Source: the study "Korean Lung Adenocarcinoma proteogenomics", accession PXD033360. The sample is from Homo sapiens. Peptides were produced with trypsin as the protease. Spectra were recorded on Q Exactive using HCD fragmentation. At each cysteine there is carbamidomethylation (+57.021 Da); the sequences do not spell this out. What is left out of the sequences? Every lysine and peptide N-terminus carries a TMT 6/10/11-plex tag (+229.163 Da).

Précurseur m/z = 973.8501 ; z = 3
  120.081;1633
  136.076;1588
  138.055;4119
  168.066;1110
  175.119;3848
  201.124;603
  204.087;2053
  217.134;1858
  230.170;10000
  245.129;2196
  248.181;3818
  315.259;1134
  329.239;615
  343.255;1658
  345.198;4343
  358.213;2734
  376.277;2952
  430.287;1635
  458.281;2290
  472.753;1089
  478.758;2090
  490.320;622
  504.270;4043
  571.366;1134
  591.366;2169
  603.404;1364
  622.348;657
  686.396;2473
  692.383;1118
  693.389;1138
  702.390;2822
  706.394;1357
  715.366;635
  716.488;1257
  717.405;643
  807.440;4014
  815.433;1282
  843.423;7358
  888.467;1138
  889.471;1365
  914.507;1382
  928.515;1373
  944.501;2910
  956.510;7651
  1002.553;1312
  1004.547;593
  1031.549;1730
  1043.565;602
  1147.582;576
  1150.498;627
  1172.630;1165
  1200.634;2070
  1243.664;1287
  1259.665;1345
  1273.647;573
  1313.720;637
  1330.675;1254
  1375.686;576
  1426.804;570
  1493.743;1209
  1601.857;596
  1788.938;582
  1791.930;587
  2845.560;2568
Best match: none found